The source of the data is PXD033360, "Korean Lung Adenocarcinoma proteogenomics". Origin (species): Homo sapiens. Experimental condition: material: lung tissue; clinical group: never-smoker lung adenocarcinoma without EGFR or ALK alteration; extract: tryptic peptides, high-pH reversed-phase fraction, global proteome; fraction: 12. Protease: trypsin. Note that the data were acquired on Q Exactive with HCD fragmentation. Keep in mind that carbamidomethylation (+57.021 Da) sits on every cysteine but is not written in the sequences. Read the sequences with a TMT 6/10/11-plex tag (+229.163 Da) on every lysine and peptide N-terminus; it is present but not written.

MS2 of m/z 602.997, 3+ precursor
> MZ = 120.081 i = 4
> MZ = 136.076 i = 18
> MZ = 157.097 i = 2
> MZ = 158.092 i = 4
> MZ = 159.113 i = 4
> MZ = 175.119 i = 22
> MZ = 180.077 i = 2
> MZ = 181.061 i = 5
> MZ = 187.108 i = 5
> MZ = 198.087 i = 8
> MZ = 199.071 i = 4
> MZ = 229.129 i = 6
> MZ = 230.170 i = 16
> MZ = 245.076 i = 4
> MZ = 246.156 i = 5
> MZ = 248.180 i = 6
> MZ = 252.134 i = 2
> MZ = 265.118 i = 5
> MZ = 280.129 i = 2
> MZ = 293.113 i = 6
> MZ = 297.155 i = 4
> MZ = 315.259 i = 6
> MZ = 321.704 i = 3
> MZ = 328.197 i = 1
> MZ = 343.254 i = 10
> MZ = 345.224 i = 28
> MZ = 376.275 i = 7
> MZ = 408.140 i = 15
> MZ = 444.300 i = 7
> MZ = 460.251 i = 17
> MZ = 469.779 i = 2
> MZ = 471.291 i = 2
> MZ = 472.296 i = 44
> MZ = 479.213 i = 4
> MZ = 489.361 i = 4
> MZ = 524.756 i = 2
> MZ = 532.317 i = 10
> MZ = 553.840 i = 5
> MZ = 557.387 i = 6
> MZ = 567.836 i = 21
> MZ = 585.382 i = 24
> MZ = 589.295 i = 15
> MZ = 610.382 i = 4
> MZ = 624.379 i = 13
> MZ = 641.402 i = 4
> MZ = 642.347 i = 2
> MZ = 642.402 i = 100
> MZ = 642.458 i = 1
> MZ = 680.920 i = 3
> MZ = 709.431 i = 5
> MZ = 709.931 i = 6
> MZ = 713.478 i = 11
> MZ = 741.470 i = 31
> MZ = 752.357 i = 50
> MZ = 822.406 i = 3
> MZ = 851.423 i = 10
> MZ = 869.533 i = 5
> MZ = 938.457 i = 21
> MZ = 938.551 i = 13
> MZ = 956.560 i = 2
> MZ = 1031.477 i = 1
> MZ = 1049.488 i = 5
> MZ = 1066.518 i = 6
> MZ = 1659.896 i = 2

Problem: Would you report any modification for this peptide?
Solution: No, none.

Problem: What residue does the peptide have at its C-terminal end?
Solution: Arginine [R].

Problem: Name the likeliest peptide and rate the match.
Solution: LEIGVQSVYEDVAR
Confidence: 99%
Lower-ranked matches: n/a

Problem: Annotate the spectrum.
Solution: immonium Y at 136.076 | internal-GV at 157.097 | y1-NH3 at 158.092 | internal-SV-CO at 159.113 | y1 at 175.119 | internal-SV at 187.108 | y2-NH3 at 229.129 | intact tag at 230.170 | internal-ED at 245.076 | y2 at 246.156 | internal-YE-CO at 265.118 | internal-YE at 293.113 | a1 at 315.259 | y3-NH3 at 328.197 | b1 at 343.254 | y3 at 345.224 | internal-YED at 408.140 | a2 at 444.300 | y4 at 460.251 | b2 at 472.296 | internal-SVYE at 479.213 | y9-H2O^2+ at 524.756 | a3 at 557.387 | b3 at 585.382 | y5 at 589.295 | b4 at 642.402 | a5 at 713.478 | b5 at 741.470 | y6 at 752.357 | y7 at 851.423 | b6 at 869.533 | y8 at 938.457 | b7-H2O at 938.551 | b7 at 956.560 | y9-NH3 at 1049.488 | y9 at 1066.518